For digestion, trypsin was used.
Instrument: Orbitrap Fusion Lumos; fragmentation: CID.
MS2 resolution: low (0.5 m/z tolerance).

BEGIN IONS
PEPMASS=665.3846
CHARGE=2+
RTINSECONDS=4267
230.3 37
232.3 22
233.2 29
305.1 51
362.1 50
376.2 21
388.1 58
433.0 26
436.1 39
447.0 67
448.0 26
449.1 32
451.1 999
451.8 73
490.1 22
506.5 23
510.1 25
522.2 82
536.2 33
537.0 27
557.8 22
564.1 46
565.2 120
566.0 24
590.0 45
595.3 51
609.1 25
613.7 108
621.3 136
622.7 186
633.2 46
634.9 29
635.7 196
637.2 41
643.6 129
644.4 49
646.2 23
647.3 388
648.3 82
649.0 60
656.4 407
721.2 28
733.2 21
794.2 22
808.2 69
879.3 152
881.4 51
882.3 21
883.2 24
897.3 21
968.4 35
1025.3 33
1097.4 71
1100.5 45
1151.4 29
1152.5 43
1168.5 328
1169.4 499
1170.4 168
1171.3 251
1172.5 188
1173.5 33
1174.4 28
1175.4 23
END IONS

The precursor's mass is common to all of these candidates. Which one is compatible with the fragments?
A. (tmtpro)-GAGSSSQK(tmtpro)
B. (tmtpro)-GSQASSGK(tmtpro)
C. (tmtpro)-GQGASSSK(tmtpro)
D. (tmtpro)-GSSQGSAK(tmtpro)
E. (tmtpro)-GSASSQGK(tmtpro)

Option D. b and y ions matched in the spectrum: 8 for A, 8 for B, 5 for C, 12 for D and 6 for E.

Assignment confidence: 95%
Ion assignments:
451.1 y1
656.4 p-H2O++
879.3 b7
522.2 y2
808.2 b6
881.4 y6
362.1 b1
968.4 y7
536.2 b3
449.1 b2
721.2 b5
609.1 y3
646.2 b4-H2O
882.3 y6 iso1